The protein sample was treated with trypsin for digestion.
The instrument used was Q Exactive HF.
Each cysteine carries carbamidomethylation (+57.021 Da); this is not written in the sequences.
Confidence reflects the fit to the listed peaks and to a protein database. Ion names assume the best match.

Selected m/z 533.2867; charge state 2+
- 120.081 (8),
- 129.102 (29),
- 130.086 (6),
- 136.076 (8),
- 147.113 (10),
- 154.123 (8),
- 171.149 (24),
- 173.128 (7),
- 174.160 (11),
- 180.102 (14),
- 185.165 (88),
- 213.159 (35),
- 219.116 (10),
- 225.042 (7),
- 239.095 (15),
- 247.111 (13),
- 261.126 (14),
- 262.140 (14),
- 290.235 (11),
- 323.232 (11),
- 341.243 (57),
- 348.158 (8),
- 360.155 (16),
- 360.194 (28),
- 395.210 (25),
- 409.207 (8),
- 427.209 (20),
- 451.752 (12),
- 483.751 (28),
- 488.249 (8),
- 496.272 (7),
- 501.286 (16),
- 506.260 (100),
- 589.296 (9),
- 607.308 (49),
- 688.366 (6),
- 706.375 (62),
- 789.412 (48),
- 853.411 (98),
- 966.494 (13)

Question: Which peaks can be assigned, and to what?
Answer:
- imm. F, 120.08
- y1-H2O, 129.10
- y1-NH3, 130.09
- y1, 147.11
- a2, 185.17
- b2, 213.16
- int M[Oxidation]V-CO, 219.12
- int M[Oxidation]V, 247.11
- int LM[Oxidation], 261.13
- y2, 262.14
- int M[Oxidation]VT, 348.16
- int PFD, 360.16
- b3, 360.19
- y7-CH4SO²⁺, 395.21
- y3, 409.21
- y7²⁺, 427.21
- y8-CH4SO²⁺, 451.75
- y8²⁺, 483.75
- y4-H2O, 488.25
- prec-CH4SO²⁺, 501.29
- y4, 506.26
- y5-H2O, 589.30
- y5, 607.31
- y6-H2O, 688.37
- y6, 706.38
- y7-CH4SO, 789.41
- y7, 853.41
- y8, 966.49

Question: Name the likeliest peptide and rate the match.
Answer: VLM[Oxidation]VTPFDK
Probability correct: 0.99
Lower-ranked matches: none

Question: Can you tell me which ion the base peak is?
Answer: m/z 506.260: y4, the last 4 residues (PFDK), charge 1+.

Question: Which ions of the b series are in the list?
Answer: b2 and b3.